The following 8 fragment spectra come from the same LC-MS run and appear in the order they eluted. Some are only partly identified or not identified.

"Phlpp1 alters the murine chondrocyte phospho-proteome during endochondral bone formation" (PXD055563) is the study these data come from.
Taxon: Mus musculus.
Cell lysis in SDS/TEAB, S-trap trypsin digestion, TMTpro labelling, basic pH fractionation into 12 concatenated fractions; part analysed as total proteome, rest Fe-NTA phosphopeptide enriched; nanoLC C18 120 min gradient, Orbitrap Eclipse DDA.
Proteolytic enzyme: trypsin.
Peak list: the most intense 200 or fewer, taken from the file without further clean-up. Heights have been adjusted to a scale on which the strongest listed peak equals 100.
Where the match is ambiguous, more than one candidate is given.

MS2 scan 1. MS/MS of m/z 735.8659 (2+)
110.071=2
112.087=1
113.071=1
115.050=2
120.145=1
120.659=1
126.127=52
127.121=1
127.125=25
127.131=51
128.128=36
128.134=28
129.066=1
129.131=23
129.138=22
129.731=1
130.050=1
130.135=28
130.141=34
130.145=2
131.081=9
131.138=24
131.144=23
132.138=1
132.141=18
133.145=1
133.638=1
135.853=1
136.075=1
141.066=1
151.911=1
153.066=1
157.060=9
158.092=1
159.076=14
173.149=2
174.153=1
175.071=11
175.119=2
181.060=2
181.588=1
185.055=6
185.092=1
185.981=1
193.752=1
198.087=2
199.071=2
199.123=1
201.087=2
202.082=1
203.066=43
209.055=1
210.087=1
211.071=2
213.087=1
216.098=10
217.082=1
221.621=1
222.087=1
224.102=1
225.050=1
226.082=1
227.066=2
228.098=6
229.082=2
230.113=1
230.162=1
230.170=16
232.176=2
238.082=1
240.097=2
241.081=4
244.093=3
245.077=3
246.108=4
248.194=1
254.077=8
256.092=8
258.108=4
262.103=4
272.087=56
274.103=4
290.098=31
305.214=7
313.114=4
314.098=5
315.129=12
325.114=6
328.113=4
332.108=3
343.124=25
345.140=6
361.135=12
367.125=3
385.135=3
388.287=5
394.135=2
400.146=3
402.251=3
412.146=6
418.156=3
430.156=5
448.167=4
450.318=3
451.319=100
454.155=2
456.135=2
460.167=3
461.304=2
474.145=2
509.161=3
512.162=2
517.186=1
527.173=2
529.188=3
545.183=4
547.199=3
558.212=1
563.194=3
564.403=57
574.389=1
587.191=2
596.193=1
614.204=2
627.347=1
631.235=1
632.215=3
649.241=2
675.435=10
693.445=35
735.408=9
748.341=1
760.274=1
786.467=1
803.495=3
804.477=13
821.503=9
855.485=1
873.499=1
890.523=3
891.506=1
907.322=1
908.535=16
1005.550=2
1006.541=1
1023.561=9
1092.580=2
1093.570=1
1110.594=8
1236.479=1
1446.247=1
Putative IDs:
* SDSASDSQEIK(+304.21), 99%
Fragment assignments: y1 +K(+304.21) (451.319), y2 +I (564.403), y3 +E (693.445), y4 +Q (821.503), y5 +S (908.535), y6 +D (1023.561), y7 +S (1110.594), b2 +SD (203.066), b3 +S (290.098), b4 +A (361.135), b5 +S (448.167), b6 +D (563.194), b9 +SQE (907.322), y3-H2O (675.435), y4-H2O (803.495), y4-NH3 (804.477), y5-H2O (890.523), y5-NH3 (891.506), y6-H2O (1005.550), y6-NH3 (1006.541), y7-H2O (1092.580), y7-NH3 (1093.570), b2-H2O (185.055), b3-H2O (272.087), b4-H2O (343.124), b5-H2O (430.156), b6-H2O (545.183), b7-H2O (632.215), b8-H2O (760.274), a2 (175.071), a3 (262.103), internal SA-CO (131.081), internal SA-H2O (141.066), internal SA (159.076), internal SQ-H2O (198.087), internal SQ (216.098), internal SAS-H2O (228.098), internal QE-CO (230.113), internal QE-H2O (240.097), internal SAS (246.108), internal DSA-H2O (256.092), internal QE (258.108), internal DSA (274.103), internal SQE (345.140), internal SDSQ (418.156), internal DSQE (460.167), tag ion (305.214), tag reporter (126.127), tag reporter (127.121), tag reporter (127.125), tag reporter (127.131), tag reporter (128.128), tag reporter (128.134), tag reporter (129.131), tag reporter (129.138), tag reporter (130.135), tag reporter (130.141), tag reporter (130.145), tag reporter (131.138), tag reporter (131.144), tag reporter (132.138), tag reporter (132.141), tag reporter (133.145)

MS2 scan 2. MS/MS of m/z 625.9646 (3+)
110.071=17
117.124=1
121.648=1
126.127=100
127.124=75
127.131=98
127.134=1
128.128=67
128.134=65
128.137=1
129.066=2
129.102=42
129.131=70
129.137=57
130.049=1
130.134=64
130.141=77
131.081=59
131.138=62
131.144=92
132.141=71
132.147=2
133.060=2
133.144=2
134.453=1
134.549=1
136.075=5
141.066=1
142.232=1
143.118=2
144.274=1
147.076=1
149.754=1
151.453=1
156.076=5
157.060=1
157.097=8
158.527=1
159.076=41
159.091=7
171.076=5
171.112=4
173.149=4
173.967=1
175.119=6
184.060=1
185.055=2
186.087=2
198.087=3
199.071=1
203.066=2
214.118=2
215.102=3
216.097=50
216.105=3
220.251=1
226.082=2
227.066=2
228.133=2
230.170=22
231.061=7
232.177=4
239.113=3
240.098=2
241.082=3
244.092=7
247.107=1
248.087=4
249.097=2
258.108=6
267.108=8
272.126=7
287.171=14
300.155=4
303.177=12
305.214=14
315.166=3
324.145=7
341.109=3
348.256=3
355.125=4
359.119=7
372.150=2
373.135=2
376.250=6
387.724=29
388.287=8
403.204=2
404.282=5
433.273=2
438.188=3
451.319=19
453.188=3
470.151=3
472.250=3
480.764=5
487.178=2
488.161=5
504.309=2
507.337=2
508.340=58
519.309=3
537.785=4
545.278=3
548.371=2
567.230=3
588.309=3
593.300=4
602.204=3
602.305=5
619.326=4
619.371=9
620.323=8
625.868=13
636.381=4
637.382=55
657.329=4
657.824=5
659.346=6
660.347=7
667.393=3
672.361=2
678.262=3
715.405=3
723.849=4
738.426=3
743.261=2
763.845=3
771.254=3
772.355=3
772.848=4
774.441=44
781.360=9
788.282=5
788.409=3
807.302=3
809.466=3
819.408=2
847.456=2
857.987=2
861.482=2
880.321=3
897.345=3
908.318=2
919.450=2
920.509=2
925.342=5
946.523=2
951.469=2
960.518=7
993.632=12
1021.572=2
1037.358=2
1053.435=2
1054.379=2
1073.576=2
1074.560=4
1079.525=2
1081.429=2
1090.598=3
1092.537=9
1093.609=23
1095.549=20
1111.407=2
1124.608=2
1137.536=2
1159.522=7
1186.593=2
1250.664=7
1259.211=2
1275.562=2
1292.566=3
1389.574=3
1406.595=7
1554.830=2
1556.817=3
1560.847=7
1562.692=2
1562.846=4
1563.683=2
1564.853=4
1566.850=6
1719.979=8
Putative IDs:
* SAGVDDQENWHEGK(+304.21), 99%
Fragment assignments: y1 +K(+304.21) (451.319), y2 +G (508.340), y3 +E (637.382), y4 +H (774.441), y4 2+ (387.724), y5 +W (960.518), y5 2+ (480.764), y6 +N (1074.560), y6 2+ (537.785), y7 2+ +E (602.305), y9 2+ +DQ (723.849), y10 2+ +D (781.360), b2 +SA (159.076), b3 +G (216.097), b4 +V (315.166), y3-H2O (619.371), y5-NH3 2+ (472.250), y7-H2O 2+ (593.300), y8-H2O 2+ (657.329), y8-NH3 2+ (657.824), y10-H2O 2+ (772.355), y10-NH3 2+ (772.848), b2-H2O (141.066), b3-H2O (198.087), a4 (287.171), internal AG (129.066), internal GV-CO (129.102), internal GV (157.097), internal DD-CO (203.066), internal VD (215.102), internal AGV (228.133), internal DD (231.061), internal HE-CO (239.113), internal QE-H2O (240.098), internal DQ (244.092), internal HE-H2O (249.097), internal QE (258.108), internal HE (267.108), internal GVD (272.126), internal WH (324.145), internal DQE-H2O (355.125), internal DDQ (359.119), internal QEN (372.150), internal DQE (373.135), internal NWH (438.188), internal WHE (453.188), internal DQEN (487.178), internal DDQE (488.161), internal ENWH (567.230), imm H (110.071), imm W (159.091), tag ion (305.214), tag reporter (126.127), tag reporter (127.124), tag reporter (127.131), tag reporter (127.134), tag reporter (128.128), tag reporter (128.134), tag reporter (128.137), tag reporter (129.131), tag reporter (129.137), tag reporter (130.134), tag reporter (130.141), tag reporter (131.138), tag reporter (131.144), tag reporter (132.141), tag reporter (132.147), tag reporter (133.144)

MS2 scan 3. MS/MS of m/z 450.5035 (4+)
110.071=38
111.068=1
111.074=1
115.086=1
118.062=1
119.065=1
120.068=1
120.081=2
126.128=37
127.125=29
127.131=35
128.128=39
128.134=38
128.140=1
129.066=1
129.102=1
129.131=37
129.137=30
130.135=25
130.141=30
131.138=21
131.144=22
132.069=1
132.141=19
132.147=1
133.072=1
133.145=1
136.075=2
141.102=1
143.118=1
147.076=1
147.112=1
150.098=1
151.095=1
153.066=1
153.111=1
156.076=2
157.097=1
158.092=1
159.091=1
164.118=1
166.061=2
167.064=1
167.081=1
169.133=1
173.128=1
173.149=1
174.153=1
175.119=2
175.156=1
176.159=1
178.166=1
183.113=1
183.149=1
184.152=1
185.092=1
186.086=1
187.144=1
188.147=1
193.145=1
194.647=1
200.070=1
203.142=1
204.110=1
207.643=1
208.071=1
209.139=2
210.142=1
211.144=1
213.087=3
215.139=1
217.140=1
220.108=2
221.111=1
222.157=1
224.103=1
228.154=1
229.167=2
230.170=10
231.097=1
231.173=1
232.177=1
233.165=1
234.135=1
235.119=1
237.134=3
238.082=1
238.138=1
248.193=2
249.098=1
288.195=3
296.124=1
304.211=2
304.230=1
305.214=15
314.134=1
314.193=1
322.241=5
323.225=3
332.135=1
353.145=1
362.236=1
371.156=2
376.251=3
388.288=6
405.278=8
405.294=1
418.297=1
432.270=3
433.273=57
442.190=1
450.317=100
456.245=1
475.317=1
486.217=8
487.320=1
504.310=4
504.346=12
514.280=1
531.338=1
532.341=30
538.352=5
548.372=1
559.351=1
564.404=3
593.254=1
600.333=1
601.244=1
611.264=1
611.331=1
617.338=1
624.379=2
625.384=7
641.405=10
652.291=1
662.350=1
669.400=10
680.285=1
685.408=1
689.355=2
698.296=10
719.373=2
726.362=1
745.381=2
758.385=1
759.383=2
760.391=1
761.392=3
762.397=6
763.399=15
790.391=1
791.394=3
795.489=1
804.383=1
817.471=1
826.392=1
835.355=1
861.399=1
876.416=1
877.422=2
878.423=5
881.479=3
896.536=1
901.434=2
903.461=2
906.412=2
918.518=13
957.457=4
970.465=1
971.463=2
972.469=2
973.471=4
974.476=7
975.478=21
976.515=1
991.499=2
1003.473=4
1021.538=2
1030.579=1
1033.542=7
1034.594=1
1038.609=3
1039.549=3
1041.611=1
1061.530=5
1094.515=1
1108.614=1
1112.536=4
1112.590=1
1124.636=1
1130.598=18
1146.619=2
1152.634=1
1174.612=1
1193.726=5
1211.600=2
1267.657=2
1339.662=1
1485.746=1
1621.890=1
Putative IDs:
* (+304.21)-QVHPDTGISSK(+304.21) and a sodium ion in place of a proton (+21.982 Da), position not fixed by the fragments, 90%
Fragment assignments: y2 +SK(+304.21) (538.352), y3 +S (625.384), y5 +GI (795.489), y6 +T (896.536), y7 +D(+21.98) (1033.542), y8 +P (1130.598), y9 +H (1267.657), y10 3+ +V (456.245), b1 +(+304.21)-Q (433.273), b2 +V (532.341), b3 +H (669.400), b5 +PD(+21.98) (903.461), b7 +TG (1061.530), b8 +I (1174.612), y8-H2O (1112.590), a1 (405.278), a2 (504.346), a3 (641.405), a8 (1146.619), prec 3+ (600.333), internal VH-CO (209.139), internal HP (235.119), internal VH (237.134), internal PD(+21.98)TGIS (593.254), imm H (110.071), tag ion (305.214), tag reporter (126.128), tag reporter (127.125), tag reporter (127.131), tag reporter (128.128), tag reporter (128.134), tag reporter (128.140), tag reporter (129.131), tag reporter (129.137), tag reporter (130.135), tag reporter (130.141), tag reporter (131.138), tag reporter (131.144), tag reporter (132.141), tag reporter (132.147), tag reporter (133.145), imm H iso1 (111.074), internal VH-CO iso1 (210.142), internal VH iso1 (238.138)

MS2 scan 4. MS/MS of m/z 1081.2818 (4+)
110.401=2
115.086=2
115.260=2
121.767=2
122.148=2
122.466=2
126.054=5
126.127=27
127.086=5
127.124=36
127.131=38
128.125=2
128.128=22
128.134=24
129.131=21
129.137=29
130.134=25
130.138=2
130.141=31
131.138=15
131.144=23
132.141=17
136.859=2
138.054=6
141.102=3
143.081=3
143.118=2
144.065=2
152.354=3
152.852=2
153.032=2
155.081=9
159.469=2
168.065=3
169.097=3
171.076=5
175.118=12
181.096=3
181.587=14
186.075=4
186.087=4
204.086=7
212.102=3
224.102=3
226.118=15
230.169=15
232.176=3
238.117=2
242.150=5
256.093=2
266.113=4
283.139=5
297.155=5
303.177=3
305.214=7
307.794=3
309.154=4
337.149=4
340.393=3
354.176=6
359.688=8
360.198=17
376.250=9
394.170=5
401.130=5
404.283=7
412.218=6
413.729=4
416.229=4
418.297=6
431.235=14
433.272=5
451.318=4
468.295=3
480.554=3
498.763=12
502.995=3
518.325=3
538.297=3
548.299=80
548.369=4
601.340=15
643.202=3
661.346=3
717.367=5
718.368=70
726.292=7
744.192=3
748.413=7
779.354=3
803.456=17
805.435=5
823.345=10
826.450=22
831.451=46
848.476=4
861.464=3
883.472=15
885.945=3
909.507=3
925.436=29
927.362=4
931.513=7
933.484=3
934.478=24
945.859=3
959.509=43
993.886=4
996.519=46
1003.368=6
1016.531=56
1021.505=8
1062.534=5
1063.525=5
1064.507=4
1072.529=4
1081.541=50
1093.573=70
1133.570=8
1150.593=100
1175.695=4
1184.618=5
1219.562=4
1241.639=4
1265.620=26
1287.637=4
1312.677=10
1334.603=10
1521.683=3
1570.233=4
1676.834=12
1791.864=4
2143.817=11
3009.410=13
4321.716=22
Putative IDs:
* (+304.21)-AGDP(+15.99)GLQGPAGAP(+15.99)GEK(+304.21)GEP(+15.99)GDDGP(+15.99)SGLDGPP(+15.99)GPQGLAGQR, 75%
Fragment assignments: y1 +R (175.118), y2 +Q (303.177), y3 +G (360.198), y4 +A (431.235), y6 +GL (601.340), y8 +PQ (826.450), y8 2+ (413.729), y9 +G (883.472), y10 +P(+15.99) (996.519), y10 2+ (498.763), y11 +P (1093.573), y12 +G (1150.593), y13 +D (1265.620), b1 +(+304.21)-A (376.250), b2 +G (433.272), b3 +D (548.299), b4 +P(+15.99) (661.346), b5 +G (718.368), b6 +L (831.451), b7 +Q (959.509), b8 +G (1016.531), b10 +PA (1184.618), b11 +G (1241.639), b12 +A (1312.677), y12-NH3 (1133.570), a6 (803.456), a7 (931.513), internal GP-CO (127.086), internal PA-CO (141.102), internal P(+15.99)G-CO (143.081), internal GP (155.081), internal PA (169.097), internal P(+15.99)G (171.076), internal QG (186.087), internal PQ (226.118), internal LQ (242.150), internal QGP (283.139), internal PAGA (297.155), internal QGPA (354.176), internal P(+15.99)GDD (401.130), internal P(+15.99)GLQ (412.218), internal EK(+304.21)GE (748.413), tag ion (305.214), tag reporter (126.127), tag reporter (127.124), tag reporter (127.131), tag reporter (128.125), tag reporter (128.128), tag reporter (128.134), tag reporter (129.131), tag reporter (129.137), tag reporter (130.134), tag reporter (130.138), tag reporter (130.141), tag reporter (131.138), tag reporter (131.144), tag reporter (132.141)

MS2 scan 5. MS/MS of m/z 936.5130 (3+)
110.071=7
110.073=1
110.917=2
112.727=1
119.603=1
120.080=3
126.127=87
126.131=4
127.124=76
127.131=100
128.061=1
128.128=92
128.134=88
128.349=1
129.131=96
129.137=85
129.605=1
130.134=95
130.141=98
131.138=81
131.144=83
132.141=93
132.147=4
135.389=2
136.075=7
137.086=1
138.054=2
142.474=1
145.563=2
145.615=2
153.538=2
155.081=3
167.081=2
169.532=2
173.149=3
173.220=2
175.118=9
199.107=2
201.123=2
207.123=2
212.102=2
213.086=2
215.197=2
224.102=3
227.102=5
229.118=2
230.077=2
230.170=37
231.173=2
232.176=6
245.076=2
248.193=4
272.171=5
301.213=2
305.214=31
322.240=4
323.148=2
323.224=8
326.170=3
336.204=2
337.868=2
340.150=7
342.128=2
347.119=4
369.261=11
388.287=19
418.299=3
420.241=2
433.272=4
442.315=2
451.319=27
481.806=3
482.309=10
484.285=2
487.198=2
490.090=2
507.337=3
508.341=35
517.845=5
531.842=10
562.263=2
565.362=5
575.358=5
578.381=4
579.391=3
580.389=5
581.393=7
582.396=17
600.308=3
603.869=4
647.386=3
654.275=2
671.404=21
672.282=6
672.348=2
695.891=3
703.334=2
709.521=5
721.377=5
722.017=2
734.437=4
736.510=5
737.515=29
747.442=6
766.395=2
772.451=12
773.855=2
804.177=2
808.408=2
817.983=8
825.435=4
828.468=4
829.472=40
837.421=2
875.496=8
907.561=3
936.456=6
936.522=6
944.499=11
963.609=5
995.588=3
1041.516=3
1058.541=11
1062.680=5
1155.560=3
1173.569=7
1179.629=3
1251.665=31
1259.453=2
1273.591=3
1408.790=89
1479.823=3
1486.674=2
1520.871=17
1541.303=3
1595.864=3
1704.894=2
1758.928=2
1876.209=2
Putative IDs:
* (+304.21)-K(+304.21)PEVSGSDILDNN(+0.98)GTYGK(+304.21), 99%
Fragment assignments: y1 +K(+304.21) (451.319), y2 +G (508.341), y3 +Y (671.404), y3 2+ (336.204), y4 +T (772.451), y5 +G (829.472), y6 +N(+0.98) (944.499), y7 +N (1058.541), y8 +D (1173.569), b1 +(+304.21)-K(+304.21) (737.515), b1 2+ (369.261), b3 +PE (963.609), b3 2+ (482.309), b4 +V (1062.680), b4 2+ (531.842), b5 2+ +S (575.358), b6 2+ +G (603.869), b7 2+ +S (647.386), b8 +D (1408.790), b10 2+ +IL (817.983), b11 2+ +D (875.496), y7-NH3 (1041.516), y8-H2O (1155.560), b8-H2O 2+ (695.891), a1 (709.521), internal PE-CO (199.107), internal EV-CO (201.123), internal PE (227.102), internal EV (229.118), internal DN (230.077), internal PEV (326.170), internal SGSD (347.119), imm Y (136.075), tag ion (305.214), tag reporter (126.127), tag reporter (126.131), tag reporter (127.124), tag reporter (127.131), tag reporter (128.128), tag reporter (128.134), tag reporter (129.131), tag reporter (129.137), tag reporter (130.134), tag reporter (130.141), tag reporter (131.138), tag reporter (131.144), tag reporter (132.141), tag reporter (132.147)

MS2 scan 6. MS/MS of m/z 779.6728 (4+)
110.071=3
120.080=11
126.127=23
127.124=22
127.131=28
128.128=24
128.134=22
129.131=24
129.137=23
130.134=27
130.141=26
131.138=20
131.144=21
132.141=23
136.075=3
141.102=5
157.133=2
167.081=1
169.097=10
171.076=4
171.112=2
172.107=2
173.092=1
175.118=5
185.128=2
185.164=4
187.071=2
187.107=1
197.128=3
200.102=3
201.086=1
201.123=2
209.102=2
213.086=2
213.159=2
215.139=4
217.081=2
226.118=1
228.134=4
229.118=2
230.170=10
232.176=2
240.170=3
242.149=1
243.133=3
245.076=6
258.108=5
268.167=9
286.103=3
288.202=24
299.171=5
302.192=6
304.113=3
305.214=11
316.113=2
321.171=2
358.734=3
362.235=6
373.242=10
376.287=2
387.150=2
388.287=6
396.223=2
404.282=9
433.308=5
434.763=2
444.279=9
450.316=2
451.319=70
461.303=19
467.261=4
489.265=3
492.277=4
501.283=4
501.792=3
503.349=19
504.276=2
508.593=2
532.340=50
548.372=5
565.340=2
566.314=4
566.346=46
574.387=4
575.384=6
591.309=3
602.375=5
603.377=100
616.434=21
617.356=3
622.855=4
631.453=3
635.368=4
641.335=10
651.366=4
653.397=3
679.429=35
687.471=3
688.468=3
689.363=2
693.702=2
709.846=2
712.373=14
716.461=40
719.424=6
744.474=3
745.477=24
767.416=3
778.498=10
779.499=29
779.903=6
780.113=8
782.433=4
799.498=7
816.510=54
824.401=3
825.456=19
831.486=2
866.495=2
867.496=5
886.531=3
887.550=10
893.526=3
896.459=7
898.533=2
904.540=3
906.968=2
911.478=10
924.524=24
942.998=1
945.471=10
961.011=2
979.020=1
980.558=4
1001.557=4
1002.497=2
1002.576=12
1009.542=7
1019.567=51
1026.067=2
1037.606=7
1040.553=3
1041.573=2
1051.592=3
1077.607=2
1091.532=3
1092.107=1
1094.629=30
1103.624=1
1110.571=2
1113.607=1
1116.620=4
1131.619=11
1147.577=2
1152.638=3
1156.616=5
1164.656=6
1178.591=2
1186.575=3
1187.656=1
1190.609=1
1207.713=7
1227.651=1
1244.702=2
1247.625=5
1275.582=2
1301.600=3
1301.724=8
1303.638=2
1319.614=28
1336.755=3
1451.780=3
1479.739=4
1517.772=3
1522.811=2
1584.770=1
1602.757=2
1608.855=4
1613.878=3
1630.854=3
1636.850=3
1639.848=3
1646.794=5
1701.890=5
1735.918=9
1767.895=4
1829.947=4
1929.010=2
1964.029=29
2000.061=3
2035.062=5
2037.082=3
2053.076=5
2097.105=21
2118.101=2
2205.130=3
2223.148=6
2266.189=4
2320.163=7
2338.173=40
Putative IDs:
* (+304.21)-GVAALTSDPAVQAIVLDTASDVLDK(+304.21), carrying a calcium ion in place of two protons (+37.947 Da) at an undetermined site, 90%
Fragment assignments: y1 +K(+304.21) (451.319), y2 +D (566.346), y3 +L (679.429), y5 +DV (893.526), y6 +S (980.558), y7 +A (1051.592), y8 +T (1152.638), y10 2+ +LD(+37.95) (709.846), y11 +V (1517.772), y12 +I (1630.854), y13 +A (1701.890), y14 +Q (1829.947), y15 +V (1929.010), y16 +A (2000.061), y17 +P (2097.105), y24 4+ (689.363), b1 +(+304.21)-G (362.235), b2 +V (461.303), b3 +A (532.340), b4 +A (603.377), b5 +L (716.461), b7 +TS (904.540), b8 +D (1019.567), b9 +P (1116.620), b10 +A (1187.656), b17 (1964.029), b20 +TAS (2223.148), b21 +D (2338.173), y14-NH3 2+ (906.968), b6-H2O (799.498), b7-H2O (886.531), b8-H2O (1001.557), b19-H2O (2118.101), b20-H2O (2205.130), b21-H2O (2320.163), a2 (433.308), a4 (575.384), a5 (688.468), internal PA-CO (141.102), internal AL-CO (157.133), internal PA (169.097), internal VA (171.112), internal QA-CO (172.107), internal TA (173.092), internal AL (185.128), internal IV-CO (185.164), internal LT-H2O (197.128), internal QA (200.102), internal LD-CO (201.123), internal DP (213.086), internal IV (213.159), internal LT (215.139), internal VQ (228.134), internal LD (229.118), internal VAA (242.149), internal PAV (268.167), internal TSD-H2O (286.103), internal AVQ (299.171), internal TSD (304.113), internal PAVQ (396.223), internal PAVQA (467.261), tag ion (305.214), tag reporter (126.127), tag reporter (127.124), tag reporter (127.131), tag reporter (128.128), tag reporter (128.134), tag reporter (129.131), tag reporter (129.137), tag reporter (130.134), tag reporter (130.141), tag reporter (131.138), tag reporter (131.144), tag reporter (132.141)

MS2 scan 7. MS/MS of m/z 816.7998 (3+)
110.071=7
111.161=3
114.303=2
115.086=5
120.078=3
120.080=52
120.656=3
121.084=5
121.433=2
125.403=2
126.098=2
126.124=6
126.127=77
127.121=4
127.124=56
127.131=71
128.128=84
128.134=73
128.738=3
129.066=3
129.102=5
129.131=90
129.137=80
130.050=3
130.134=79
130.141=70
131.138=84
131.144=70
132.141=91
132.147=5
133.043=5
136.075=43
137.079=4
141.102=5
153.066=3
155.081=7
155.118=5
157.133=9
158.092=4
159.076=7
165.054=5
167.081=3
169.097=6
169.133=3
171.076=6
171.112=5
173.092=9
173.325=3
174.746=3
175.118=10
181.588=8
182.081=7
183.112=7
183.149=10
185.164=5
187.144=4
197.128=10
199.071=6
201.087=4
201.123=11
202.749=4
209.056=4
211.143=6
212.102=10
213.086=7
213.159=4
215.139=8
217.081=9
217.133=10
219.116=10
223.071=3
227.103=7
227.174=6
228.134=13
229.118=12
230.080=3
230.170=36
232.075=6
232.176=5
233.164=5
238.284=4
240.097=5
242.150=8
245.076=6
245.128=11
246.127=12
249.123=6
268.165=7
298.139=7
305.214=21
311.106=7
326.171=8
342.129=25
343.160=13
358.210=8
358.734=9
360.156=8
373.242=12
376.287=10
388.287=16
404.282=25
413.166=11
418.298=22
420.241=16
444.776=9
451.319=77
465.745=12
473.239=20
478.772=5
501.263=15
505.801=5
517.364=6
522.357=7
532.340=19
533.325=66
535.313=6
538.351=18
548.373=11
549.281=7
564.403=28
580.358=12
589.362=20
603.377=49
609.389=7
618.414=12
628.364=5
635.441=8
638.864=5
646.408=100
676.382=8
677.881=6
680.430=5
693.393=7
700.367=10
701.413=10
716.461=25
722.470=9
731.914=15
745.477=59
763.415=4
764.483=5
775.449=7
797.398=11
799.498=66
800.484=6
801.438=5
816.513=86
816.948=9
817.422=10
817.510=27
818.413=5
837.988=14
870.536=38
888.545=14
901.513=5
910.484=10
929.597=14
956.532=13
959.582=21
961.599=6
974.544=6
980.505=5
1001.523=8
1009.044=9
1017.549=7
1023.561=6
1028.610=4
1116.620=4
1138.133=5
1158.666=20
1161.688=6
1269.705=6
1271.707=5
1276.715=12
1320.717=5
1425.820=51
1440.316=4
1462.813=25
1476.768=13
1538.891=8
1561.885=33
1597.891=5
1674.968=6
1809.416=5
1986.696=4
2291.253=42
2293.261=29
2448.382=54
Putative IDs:
* (+304.21)-DEFTIIPVLVGALSESK(+304.21) with a sodium ion in place of a proton (+21.982 Da); the site is not settled, 40%
Fragment assignments: y1 +K(+304.21) (451.319), y2 +S (538.351), y7 (1017.549), y8 +V (1116.620), y11 +PVL (1425.820), y12 +I (1538.891), b1 +(+304.21)-D (420.241), b2 +E (549.281), b4 +FT (797.398), b5 +I (910.484), b6 +I (1023.561), prec (2448.382), imm F (120.080), tag ion (305.214), tag reporter (126.124), tag reporter (126.127), tag reporter (127.121), tag reporter (127.124), tag reporter (127.131), tag reporter (128.128), tag reporter (128.134), tag reporter (129.131), tag reporter (129.137), tag reporter (130.134), tag reporter (130.141), tag reporter (131.138), tag reporter (131.144), tag reporter (132.141), tag reporter (132.147), imm F iso1 (121.084)

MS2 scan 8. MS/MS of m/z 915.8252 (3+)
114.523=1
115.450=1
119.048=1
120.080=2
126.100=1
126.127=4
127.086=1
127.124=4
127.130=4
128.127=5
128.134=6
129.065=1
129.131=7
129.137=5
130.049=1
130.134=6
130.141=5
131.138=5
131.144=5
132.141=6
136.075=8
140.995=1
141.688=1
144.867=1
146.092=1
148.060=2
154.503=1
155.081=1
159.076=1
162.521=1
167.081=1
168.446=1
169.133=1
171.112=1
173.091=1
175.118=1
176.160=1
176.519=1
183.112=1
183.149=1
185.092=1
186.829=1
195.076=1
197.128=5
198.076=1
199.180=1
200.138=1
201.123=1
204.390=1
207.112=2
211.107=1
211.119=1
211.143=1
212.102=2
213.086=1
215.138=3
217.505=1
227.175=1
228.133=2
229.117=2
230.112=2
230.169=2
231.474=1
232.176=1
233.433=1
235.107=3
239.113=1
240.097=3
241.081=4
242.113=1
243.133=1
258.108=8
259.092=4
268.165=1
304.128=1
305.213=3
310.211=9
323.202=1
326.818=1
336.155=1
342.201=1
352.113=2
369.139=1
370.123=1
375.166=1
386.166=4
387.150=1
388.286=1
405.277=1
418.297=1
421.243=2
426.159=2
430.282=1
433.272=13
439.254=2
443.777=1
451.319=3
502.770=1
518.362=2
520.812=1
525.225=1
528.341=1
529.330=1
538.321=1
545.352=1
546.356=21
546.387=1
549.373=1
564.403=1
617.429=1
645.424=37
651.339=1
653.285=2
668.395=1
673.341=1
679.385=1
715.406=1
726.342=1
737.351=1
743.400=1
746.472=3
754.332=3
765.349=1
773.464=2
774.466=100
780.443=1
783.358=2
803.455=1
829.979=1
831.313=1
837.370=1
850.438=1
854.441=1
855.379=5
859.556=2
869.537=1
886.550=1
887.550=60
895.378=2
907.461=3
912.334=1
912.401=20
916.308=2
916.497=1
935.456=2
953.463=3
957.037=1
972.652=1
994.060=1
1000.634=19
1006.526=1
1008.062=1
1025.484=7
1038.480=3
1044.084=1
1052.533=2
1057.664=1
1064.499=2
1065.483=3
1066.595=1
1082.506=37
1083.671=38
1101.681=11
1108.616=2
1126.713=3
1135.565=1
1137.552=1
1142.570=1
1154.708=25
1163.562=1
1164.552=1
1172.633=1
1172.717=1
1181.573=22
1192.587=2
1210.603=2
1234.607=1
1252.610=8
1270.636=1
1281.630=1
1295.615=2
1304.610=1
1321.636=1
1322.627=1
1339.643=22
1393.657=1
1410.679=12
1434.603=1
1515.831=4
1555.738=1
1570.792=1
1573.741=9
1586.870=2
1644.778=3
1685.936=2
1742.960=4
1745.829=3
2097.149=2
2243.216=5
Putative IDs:
* (+304.21)-QIVEILTAYASAVGIGTTQVQQE with a sodium ion in place of a proton (+21.982 Da) (unlocalised), 90%
Fragment assignments: y3 +QQE(+21.98) (426.159), y4 +V (525.225), y5 +Q (653.285), y6 +T (754.332), y7 +T (855.379), y8 +G (912.401), y9 +I (1025.484), y10 +G (1082.506), y11 +V (1181.573), y12 +A (1252.610), y13 +S (1339.643), y14 +A (1410.679), y15 +Y (1573.741), y16 +A (1644.778), y17 +T (1745.829), b1 +(+304.21)-Q (433.272), b2 +I (546.356), b3 +V (645.424), b4 +E (774.466), b5 +I (887.550), b6 +L (1000.634), b7 +T (1101.681), b8 +A (1172.717), y7-H2O (837.370), y8-NH3 (895.378), y10-H2O (1064.499), y10-NH3 (1065.483), y11-H2O (1163.562), y11-NH3 (1164.552), y12-H2O (1234.607), y13-H2O (1321.636), y13-NH3 (1322.627), y14-NH3 (1393.657), y15-H2O (1555.738), b2-H2O (528.341), b2-NH3 (529.330), b5-H2O (869.537), b7-H2O (1083.671), b8-H2O (1154.708), a1 (405.277), a2 (518.362), a3 (617.429), a4 (746.472), a5 (859.556), internal TA-H2O (155.081), internal AS (159.076), internal AV (171.112), internal TA (173.091), internal LT-H2O (197.128), internal IL-CO (199.180), internal QV-CO (200.138), internal VE-CO (201.123), internal AY-CO (207.112), internal VE-H2O (211.107), internal TQ-H2O (212.102), internal LT (215.138), internal IL (227.175), internal QV (228.133), internal VE (229.117), internal TQ (230.112), internal AY (235.107), internal EI (243.133), internal TAY (336.155), internal IVE (342.201), imm Y (136.075), tag ion (305.213), tag reporter (126.127), tag reporter (127.124), tag reporter (127.130), tag reporter (128.127), tag reporter (128.134), tag reporter (129.131), tag reporter (129.137), tag reporter (130.134), tag reporter (130.141), tag reporter (131.138), tag reporter (131.144), tag reporter (132.141)